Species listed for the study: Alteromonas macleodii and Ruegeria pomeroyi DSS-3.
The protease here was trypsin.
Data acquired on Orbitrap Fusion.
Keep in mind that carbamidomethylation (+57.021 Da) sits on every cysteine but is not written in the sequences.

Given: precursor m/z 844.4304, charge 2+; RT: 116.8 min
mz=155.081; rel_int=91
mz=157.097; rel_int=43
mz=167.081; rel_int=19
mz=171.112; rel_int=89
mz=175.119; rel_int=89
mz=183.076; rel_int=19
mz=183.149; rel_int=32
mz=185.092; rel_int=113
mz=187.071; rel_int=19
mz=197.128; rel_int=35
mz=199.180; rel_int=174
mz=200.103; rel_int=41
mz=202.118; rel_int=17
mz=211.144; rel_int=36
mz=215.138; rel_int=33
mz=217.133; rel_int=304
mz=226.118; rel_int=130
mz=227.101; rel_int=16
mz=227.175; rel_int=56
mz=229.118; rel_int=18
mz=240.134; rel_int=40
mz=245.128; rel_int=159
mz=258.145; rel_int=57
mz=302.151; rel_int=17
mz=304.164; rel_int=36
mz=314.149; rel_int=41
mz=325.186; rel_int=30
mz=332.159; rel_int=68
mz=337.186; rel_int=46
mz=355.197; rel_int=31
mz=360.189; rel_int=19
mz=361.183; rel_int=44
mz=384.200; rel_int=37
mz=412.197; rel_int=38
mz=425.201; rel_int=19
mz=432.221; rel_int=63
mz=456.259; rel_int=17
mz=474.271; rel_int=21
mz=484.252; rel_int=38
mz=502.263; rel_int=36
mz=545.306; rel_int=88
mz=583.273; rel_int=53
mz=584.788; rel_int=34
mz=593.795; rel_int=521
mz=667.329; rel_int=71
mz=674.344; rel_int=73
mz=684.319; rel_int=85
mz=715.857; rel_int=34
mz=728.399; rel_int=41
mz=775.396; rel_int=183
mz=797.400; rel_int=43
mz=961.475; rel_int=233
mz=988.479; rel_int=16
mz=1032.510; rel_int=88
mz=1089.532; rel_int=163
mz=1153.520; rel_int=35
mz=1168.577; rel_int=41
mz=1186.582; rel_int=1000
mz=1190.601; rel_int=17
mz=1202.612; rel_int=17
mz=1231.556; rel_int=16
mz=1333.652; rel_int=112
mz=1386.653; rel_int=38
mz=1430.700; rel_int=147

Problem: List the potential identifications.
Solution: GLSPFPGAWTEIAGER 90%

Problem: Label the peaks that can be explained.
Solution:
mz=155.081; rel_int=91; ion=int(PG)
mz=157.097; rel_int=43; ion=int(SP-CO)
mz=167.081; rel_int=19; ion=int(SP-H2O)
mz=171.112; rel_int=89; ion=b2
mz=175.119; rel_int=89; ion=y1
mz=183.076; rel_int=19; ion=none
mz=183.149; rel_int=32; ion=none
mz=185.092; rel_int=113; ion=int(SP)
mz=187.071; rel_int=19; ion=int(GE)
mz=197.128; rel_int=35; ion=none
mz=199.180; rel_int=174; ion=none
mz=200.103; rel_int=41; ion=none
mz=202.118; rel_int=17; ion=none
mz=211.144; rel_int=36; ion=none
mz=215.138; rel_int=33; ion=none
mz=217.133; rel_int=304; ion=int(PF-CO)
mz=226.118; rel_int=130; ion=int(PGA)
mz=227.101; rel_int=16; ion=none
mz=227.175; rel_int=56; ion=none
mz=229.118; rel_int=18; ion=none
mz=240.134; rel_int=40; ion=b3-H2O
mz=245.128; rel_int=159; ion=int(PF)
mz=258.145; rel_int=57; ion=b3
mz=302.151; rel_int=17; ion=int(FPG)
mz=304.164; rel_int=36; ion=y2
mz=314.149; rel_int=41; ion=int(SPF-H2O)
mz=325.186; rel_int=30; ion=none
mz=332.159; rel_int=68; ion=int(SPF)
mz=337.186; rel_int=46; ion=b4-H2O
mz=355.197; rel_int=31; ion=b4
mz=360.189; rel_int=19; ion=none
mz=361.183; rel_int=44; ion=y3
mz=384.200; rel_int=37; ion=none
mz=412.197; rel_int=38; ion=int(PGAW)
mz=425.201; rel_int=19; ion=none
mz=432.221; rel_int=63; ion=y4
mz=456.259; rel_int=17; ion=none
mz=474.271; rel_int=21; ion=a5
mz=484.252; rel_int=38; ion=b5-H2O
mz=502.263; rel_int=36; ion=b5
mz=545.306; rel_int=88; ion=y5
mz=583.273; rel_int=53; ion=none
mz=584.788; rel_int=34; ion=y11-H2O²⁺
mz=593.795; rel_int=521; ion=y11²⁺
mz=667.329; rel_int=71; ion=y12²⁺
mz=674.344; rel_int=73; ion=y6
mz=684.319; rel_int=85; ion=none
mz=715.857; rel_int=34; ion=y13²⁺
mz=728.399; rel_int=41; ion=none
mz=775.396; rel_int=183; ion=y7
mz=797.400; rel_int=43; ion=none
mz=961.475; rel_int=233; ion=y8
mz=988.479; rel_int=16; ion=none
mz=1032.510; rel_int=88; ion=y9
mz=1089.532; rel_int=163; ion=y10
mz=1153.520; rel_int=35; ion=none
mz=1168.577; rel_int=41; ion=y11-H2O
mz=1186.582; rel_int=1000; ion=y11
mz=1190.601; rel_int=17; ion=none
mz=1202.612; rel_int=17; ion=none
mz=1231.556; rel_int=16; ion=none
mz=1333.652; rel_int=112; ion=y12
mz=1386.653; rel_int=38; ion=none
mz=1430.700; rel_int=147; ion=y13

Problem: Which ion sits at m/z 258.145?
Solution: What appears at m/z 258.145 is b3, namely the first 3 residues (GLS), charge 1+.

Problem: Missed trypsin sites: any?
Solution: No, none.

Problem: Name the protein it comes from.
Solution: Methionyl-tRNA formyltransferase (fmt, Q5LNI8, Ruegeria pomeroyi), residues 224 to 239.

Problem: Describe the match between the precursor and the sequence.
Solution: The calculated m/z equals 844.4256; accordingly, the error equals +5.7 ppm.